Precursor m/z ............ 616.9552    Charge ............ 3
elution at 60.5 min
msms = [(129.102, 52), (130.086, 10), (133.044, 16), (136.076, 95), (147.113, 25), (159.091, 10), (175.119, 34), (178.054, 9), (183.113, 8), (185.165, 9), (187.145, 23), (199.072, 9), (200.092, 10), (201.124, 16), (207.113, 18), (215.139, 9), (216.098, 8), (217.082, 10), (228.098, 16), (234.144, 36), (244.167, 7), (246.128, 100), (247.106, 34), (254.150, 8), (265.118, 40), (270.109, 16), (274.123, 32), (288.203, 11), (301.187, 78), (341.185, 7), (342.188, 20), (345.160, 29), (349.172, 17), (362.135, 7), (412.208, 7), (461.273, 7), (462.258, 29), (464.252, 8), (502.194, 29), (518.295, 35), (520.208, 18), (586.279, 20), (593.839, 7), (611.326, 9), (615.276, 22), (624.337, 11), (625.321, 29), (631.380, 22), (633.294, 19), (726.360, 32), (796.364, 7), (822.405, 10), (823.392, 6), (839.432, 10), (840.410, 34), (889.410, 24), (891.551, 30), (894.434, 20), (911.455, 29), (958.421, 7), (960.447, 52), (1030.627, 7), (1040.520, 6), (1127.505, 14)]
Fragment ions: 147.113 y1; 234.144 y2; 349.172 y3; 462.258 y4; 625.321 y5; 726.360 y6; 840.410 y7; 911.455 y8; 1127.505 y10; 129.102 y1-H2O; 130.086 y1-NH3; 822.405 y7-H2O; 823.392 y7-NH3; 894.434 y8-NH3; 362.135 b3-H2O; 520.208 b5-H2O; 633.294 b6-H2O; 265.118 a2; 136.076 imm Y
Putative peptide: EYSGTIASEANTYLN[Deamidated]SK
Reliability: secure, 98%
Chemical formula: C79H121N19O32
Bonds covered: 9 of 16
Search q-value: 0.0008
Taxon: Homo sapiens
Residues the ladder does not order: E1-A7, S8-E9

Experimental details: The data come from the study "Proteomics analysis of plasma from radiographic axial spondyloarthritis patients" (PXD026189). Source organism: Homo sapiens. Sample conditions: material: depleted plasma; treatment: adalimumab; clinical group: axial spondyloarthritis, non-responder. Proteolysis: trypsin. Source instrument: Q Exactive HF.